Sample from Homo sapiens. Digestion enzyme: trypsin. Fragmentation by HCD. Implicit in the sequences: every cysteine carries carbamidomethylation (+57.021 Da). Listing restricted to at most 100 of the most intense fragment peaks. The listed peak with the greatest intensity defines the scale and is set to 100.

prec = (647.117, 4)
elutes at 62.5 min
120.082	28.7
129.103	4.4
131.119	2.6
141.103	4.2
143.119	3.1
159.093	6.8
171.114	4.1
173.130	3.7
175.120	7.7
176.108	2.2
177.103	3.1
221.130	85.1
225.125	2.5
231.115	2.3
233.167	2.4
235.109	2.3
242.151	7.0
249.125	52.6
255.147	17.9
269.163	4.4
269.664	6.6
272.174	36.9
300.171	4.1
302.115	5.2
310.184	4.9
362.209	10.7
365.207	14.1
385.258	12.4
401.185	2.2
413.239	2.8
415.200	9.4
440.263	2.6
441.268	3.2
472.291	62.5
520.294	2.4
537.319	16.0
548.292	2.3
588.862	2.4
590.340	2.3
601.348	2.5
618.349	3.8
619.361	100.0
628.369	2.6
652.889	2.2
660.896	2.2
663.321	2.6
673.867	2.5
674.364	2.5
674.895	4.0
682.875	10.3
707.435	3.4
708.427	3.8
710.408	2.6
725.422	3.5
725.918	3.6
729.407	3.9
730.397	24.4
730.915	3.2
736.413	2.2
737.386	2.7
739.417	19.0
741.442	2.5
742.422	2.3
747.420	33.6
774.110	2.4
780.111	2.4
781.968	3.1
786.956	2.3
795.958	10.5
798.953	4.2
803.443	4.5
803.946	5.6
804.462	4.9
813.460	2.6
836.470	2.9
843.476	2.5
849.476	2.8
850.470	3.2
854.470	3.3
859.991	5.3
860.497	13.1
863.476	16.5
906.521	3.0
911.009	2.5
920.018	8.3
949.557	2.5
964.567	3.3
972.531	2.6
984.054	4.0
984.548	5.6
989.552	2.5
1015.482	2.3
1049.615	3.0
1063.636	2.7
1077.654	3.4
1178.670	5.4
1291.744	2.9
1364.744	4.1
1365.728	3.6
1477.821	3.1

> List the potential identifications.
TFIWDVKAHKSIGLELQFSIPR, very strong, 99%

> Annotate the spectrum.
imm F at 120.08 | internal IG-CO at 143.12 | imm W at 159.09 | internal IG at 171.11 | y1 at 175.12 | a2 at 221.13 | b2-H2O at 231.12 | internal FS at 235.11 | internal LQ at 242.15 | b2 at 249.13 | y2-NH3 at 255.15 | y2 at 272.17 | internal IW at 300.17 | internal WD at 302.12 | y5²⁺ at 310.18 | b3 at 362.21 | y6-H2O²⁺ at 365.21 | y3 at 385.26 | internal WDV at 401.19 | internal IGLE at 413.24 | internal IWD at 415.20 | y4 at 472.29 | a4 at 520.29 | b4 at 548.29 | y5-H2O at 601.35 | y5 at 619.36 | b5 at 663.32 | y6-H2O at 729.41 | y6-NH3 at 730.40 | y6 at 747.42 | b14²⁺ at 798.95 | y14-NH3²⁺ at 804.46 | y7-NH3 at 843.48 | b15-H2O²⁺ at 854.47 | y7 at 860.50 | b15²⁺ at 863.48 | b16-H2O²⁺ at 911.01 | b16²⁺ at 920.02 | y8-NH3 at 972.53 | b17²⁺ at 984.05 | b17²⁺ M+1 at 984.55 | y8 at 989.55

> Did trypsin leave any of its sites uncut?
Number missed: 2, directly after K7 and K10.

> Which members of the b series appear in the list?
b2, b3, b4, b5, b14, b15, b16 and b17.

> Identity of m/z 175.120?
m/z 175.120 is labelled y1, which refers to the last residue (R), charge 1+.

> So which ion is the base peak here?
The signal at m/z 619.361 corresponds to y5, namely the last 5 residues (FSIPR), charge 1+.